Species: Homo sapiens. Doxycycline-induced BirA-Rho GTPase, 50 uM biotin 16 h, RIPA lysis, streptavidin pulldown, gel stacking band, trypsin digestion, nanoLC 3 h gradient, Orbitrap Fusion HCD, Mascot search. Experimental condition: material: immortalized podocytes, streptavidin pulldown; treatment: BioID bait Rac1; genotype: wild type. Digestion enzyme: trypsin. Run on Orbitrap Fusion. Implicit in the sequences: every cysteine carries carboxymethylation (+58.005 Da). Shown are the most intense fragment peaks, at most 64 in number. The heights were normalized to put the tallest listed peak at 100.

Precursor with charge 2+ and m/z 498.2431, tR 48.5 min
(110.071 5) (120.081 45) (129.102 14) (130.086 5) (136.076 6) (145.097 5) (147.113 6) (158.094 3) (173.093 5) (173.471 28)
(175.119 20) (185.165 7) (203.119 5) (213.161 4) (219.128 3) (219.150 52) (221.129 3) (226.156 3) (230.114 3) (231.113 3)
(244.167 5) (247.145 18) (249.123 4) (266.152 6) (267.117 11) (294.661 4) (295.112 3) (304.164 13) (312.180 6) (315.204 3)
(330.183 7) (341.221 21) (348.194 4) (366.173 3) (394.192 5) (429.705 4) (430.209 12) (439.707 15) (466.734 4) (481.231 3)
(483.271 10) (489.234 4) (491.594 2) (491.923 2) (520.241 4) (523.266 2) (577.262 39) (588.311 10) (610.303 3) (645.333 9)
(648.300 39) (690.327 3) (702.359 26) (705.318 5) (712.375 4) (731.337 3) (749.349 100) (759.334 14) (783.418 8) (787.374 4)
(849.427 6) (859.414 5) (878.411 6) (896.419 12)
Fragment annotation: 175.12: y1 | 304.16: y2 | 520.24: y4 | 577.26: y5 | 648.30: y6 | 749.35: y7 | 896.42: y8 | 247.15: b2 | 348.19: b3 | 158.09: y1-NH3 | 731.34: y7-H2O | 366.17: y7-H2O²⁺ | 878.41: y8-H2O | 439.71: y8-H2O²⁺ | 330.18: b3-H2O | 219.15: a2 | 145.10: internal-TA-CO | 173.09: internal-TA | 221.13: internal-FT-CO | 230.11: internal-TAG | 231.11: internal-FT-H2O | 249.12: internal-FT | 120.08: Imm-F
Candidate peptides:
#1 VFTAGSEER, probability 99%
Monoisotopic mass: 994.4720 Da | Precursor mass error: -0.3 ppm | Cleavages seen: 7 of 8 | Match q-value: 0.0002 | Source protein: Inactive tyrosine-protein kinase 7 (PTK7, Q13308) | Measured neutral mass: 994.472 Da